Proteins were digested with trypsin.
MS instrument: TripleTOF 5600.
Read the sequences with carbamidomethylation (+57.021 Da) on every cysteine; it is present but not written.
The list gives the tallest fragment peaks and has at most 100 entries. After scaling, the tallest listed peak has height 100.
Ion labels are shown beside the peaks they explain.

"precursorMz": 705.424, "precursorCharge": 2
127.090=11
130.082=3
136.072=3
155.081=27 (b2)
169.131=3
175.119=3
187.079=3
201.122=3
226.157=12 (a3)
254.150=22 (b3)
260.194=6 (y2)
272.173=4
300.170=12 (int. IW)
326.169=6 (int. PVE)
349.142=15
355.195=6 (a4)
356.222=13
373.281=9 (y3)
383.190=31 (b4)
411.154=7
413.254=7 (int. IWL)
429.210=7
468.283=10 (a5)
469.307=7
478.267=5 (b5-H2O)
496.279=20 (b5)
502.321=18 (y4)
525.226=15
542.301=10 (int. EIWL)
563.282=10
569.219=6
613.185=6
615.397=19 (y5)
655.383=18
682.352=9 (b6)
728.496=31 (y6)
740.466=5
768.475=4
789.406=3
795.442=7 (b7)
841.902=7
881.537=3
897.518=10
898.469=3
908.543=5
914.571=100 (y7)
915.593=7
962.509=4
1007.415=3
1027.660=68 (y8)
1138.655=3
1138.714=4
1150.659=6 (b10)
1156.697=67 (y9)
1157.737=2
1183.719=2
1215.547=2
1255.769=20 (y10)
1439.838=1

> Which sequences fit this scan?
{"GPVEIWLLELLK": "very strong, 99%"}